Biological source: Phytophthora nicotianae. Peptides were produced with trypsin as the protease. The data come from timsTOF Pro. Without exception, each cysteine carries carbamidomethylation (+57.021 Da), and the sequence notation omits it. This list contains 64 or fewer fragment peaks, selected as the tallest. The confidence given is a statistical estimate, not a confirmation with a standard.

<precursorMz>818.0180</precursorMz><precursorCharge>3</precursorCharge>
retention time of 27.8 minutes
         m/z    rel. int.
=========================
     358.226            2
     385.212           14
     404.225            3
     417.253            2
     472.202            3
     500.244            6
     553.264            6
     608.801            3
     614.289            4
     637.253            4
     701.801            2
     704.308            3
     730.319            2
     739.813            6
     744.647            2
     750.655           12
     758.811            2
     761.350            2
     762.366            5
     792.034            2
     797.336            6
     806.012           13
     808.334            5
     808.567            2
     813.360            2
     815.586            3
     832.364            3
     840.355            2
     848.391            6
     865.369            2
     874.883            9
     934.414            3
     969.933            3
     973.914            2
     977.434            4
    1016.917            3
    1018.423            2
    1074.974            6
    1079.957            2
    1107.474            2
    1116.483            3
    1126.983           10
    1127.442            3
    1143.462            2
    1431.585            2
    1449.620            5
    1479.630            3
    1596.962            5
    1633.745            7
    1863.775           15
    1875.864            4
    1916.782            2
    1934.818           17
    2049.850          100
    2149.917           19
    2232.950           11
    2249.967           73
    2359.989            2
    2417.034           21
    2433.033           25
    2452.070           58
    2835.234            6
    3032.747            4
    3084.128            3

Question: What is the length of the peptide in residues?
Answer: 23 amino acid residues.

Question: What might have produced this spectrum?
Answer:
1. TTTVDADGNVEGWEESFGGHTDK (confidence 99%)

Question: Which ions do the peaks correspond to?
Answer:
  385.212 b4-H2O
  500.244 y4
  614.289 y6
  704.308 b7
  739.813 y13 2+
  750.655 y21 3+
  761.350 y7
  848.391 y8
  874.883 y16 2+
  977.434 y9
  1016.917 y19-NH3 2+
  1074.974 y20 2+
  1116.483 y21-H2O 2+
  1863.775 y17
  1916.782 y18-H2O
  1934.818 y18
  2049.850 y19
  2232.950 y21-NH3
  2249.967 y21
  2452.070 prec